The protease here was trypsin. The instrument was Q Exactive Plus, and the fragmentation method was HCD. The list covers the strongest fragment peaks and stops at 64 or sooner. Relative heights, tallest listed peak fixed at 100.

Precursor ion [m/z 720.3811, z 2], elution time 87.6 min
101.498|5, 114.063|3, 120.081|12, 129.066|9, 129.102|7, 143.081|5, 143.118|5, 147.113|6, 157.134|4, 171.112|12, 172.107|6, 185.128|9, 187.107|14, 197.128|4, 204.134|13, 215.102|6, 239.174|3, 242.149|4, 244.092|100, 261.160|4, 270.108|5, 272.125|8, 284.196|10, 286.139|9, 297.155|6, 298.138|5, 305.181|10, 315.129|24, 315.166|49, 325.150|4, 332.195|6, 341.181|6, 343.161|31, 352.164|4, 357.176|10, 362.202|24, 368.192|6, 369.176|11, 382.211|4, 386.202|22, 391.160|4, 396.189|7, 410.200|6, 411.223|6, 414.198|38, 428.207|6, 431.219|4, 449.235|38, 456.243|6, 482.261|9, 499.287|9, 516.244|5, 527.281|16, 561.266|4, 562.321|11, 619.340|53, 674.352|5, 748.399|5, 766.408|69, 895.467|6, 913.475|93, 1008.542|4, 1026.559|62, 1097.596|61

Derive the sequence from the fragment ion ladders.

The precursor ion (m/z 720.3811, charge 2+) has a neutral mass of 1438.748 Da.

y fragments, read from the C-terminus, starting with one water and one proton (19.018):
y1 147.113: +128.095 = K
y2 204.134: +57.021 = G
y3 305.181: +101.047 = T
y4 362.202: +57.021 = G
y5 449.235: +87.033 = S
y6 562.321: +113.086 = L/I
y7 619.340: +57.019 = G
y8 766.408: +147.068 = F
y9 913.475: +147.067 = F
y10 1026.559: +113.084 = L/I
y11 1097.596: +71.037 = A
Final y -> MH+: 342.16 = a stretch of undetermined residues

b series (read from the N-terminus; start 1.007, a proton):
b 129.066: +128.059 = possibly Q, or A + G
b 244.092: +115.026 = D
b 343.161: +99.069 = V
b 414.198: +71.037 = A
b 527.281: +113.083 = L/I
b 674.352: +147.071 = F

Sequence with mass gaps: <gap 128.059>DVALFFGLSGTGK. Any L could be I.

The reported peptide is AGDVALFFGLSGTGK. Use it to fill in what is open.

AG weighs 128.059, for the gap of 128.059.
Its calculated mass is 1438.746 Da, and the precursor gives 1438.748.

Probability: 99%
Interpreted peaks:
mz,ion
244.092,b3+
913.475,y9+
766.408,y8+
1026.559,y10+
1097.596,y11+
619.340,y7+
315.166,a4+
449.235,y5+
414.198,b5+
343.161,b4+
362.202,y4+
386.202,a5+
527.281,b6+
187.107,y2-NH3+
204.134,y2+
120.081,imm. F
171.112,internal-VA
562.321,y6+
305.181,y3+
284.196,internal-VAL
286.139,internal-DVA
499.287,a6+
129.066,b2+
185.128,internal-AL
272.125,internal-GDV
129.102,y1-H2O+
396.189,b5-H2O+
215.102,internal-DV
332.195,internal-ALF
895.467,y9-H2O+
147.113,y1+
674.352,b7+
143.118,internal-VA-CO
748.399,y8-H2O+
325.150,b4-H2O+
157.134,internal-AL-CO
352.164,internal-FFG
261.160,internal-LF
431.219,y5-H2O+
1008.542,y10-H2O+